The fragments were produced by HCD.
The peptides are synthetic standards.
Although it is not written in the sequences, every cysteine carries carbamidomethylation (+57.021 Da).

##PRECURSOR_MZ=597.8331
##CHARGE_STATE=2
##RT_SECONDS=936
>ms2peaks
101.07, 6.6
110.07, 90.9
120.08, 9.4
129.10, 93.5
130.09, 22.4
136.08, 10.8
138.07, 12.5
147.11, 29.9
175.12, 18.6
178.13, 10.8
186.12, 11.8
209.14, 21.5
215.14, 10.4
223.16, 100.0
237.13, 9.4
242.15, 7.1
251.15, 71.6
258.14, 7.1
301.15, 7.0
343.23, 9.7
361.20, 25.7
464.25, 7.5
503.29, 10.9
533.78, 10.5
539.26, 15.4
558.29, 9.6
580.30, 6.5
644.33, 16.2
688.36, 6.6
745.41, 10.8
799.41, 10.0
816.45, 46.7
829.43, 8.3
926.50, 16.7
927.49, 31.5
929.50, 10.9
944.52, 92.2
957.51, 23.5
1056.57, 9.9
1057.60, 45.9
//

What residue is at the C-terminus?
Lysine, symbol K.

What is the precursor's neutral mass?
M = (m/z − 1.00728) × 2 = 1193.652 Da.

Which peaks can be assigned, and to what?
147.11  y1+ +K
503.29  y4+ +REA
745.41  y6+ +LE
816.45  y7+ +A
944.52  y8+ +Q
1057.60  y9+ +L
251.15  b2+ +HL
129.10  y1-H2O+
130.09  y1-NH3+
926.50  y8-H2O+
927.49  y8-NH3+
464.25  y8-NH3++
361.20  b3-H2O+
223.16  a2+
242.15  int(LQ)
101.07  imm. Q
110.07  imm. H

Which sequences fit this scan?
HLQALEREAK
Confidence: 0.99